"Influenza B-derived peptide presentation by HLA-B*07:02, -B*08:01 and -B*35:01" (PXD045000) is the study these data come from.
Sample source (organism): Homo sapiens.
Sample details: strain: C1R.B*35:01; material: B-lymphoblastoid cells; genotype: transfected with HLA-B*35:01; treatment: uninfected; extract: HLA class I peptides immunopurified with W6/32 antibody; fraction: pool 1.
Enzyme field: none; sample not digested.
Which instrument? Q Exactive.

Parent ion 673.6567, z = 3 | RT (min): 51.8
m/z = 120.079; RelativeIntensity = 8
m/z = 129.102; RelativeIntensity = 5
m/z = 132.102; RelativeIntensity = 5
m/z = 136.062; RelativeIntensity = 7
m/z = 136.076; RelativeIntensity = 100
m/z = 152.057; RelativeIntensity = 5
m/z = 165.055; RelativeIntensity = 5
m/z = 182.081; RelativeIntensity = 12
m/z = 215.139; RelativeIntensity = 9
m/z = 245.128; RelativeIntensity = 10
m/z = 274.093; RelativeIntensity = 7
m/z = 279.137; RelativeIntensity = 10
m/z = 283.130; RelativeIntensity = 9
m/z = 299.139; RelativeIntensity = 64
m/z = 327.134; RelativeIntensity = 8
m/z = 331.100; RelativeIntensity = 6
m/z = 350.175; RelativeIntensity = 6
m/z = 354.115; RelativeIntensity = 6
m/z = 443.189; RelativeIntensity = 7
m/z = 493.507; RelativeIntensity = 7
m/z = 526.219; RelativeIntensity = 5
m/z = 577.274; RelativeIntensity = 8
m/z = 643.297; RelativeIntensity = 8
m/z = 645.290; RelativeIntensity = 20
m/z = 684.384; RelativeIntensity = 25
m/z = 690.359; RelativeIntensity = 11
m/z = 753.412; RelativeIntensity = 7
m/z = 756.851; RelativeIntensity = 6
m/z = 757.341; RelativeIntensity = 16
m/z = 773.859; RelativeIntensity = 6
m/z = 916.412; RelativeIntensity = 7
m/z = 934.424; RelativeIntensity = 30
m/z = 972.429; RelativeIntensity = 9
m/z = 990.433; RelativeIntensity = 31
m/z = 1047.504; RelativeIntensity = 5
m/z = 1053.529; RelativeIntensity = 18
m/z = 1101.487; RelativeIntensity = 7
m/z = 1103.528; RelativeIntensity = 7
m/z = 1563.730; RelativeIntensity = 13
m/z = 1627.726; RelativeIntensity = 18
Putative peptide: HPQDVIEDLSQNSITGEH
Chance of being right: 90%
Modified residues: none | Monoisotopic mass: 2017.9341 Da | Error: +7.0 ppm | From protein: Solute carrier family 12 member 6 (SLC12A6, Q9UHW9) | Position in protein: 84-101 | Protein's organism: Homo sapiens
What each peak is:
m/z = 120.079; RelativeIntensity = 8; assignment = unknown
m/z = 129.102; RelativeIntensity = 5; assignment = unknown
m/z = 132.102; RelativeIntensity = 5; assignment = unknown
m/z = 136.062; RelativeIntensity = 7; assignment = unknown
m/z = 136.076; RelativeIntensity = 100; assignment = unknown
m/z = 152.057; RelativeIntensity = 5; assignment = unknown
m/z = 165.055; RelativeIntensity = 5; assignment = unknown
m/z = 182.081; RelativeIntensity = 12; assignment = unknown
m/z = 215.139; RelativeIntensity = 9; assignment = unknown
m/z = 245.128; RelativeIntensity = 10; assignment = unknown
m/z = 274.093; RelativeIntensity = 7; assignment = unknown
m/z = 279.137; RelativeIntensity = 10; assignment = unknown
m/z = 283.130; RelativeIntensity = 9; assignment = unknown
m/z = 299.139; RelativeIntensity = 64; assignment = unknown
m/z = 327.134; RelativeIntensity = 8; assignment = unknown
m/z = 331.100; RelativeIntensity = 6; assignment = unknown
m/z = 350.175; RelativeIntensity = 6; assignment = unknown
m/z = 354.115; RelativeIntensity = 6; assignment = unknown
m/z = 443.189; RelativeIntensity = 7; assignment = y4+
m/z = 493.507; RelativeIntensity = 7; assignment = unknown
m/z = 526.219; RelativeIntensity = 5; assignment = unknown
m/z = 577.274; RelativeIntensity = 8; assignment = b5+
m/z = 643.297; RelativeIntensity = 8; assignment = y6+
m/z = 645.290; RelativeIntensity = 20; assignment = unknown
m/z = 684.384; RelativeIntensity = 25; assignment = unknown
m/z = 690.359; RelativeIntensity = 11; assignment = b6+
m/z = 753.412; RelativeIntensity = 7; assignment = unknown
m/z = 756.851; RelativeIntensity = 6; assignment = unknown
m/z = 757.341; RelativeIntensity = 16; assignment = y7+
m/z = 773.859; RelativeIntensity = 6; assignment = unknown
m/z = 916.412; RelativeIntensity = 7; assignment = b8-H2O+
m/z = 934.424; RelativeIntensity = 30; assignment = b8+
m/z = 972.429; RelativeIntensity = 9; assignment = y9+
m/z = 990.433; RelativeIntensity = 31; assignment = unknown
m/z = 1047.504; RelativeIntensity = 5; assignment = b9+
m/z = 1053.529; RelativeIntensity = 18; assignment = unknown
m/z = 1101.487; RelativeIntensity = 7; assignment = unknown
m/z = 1103.528; RelativeIntensity = 7; assignment = unknown
m/z = 1563.730; RelativeIntensity = 13; assignment = unknown
m/z = 1627.726; RelativeIntensity = 18; assignment = unknown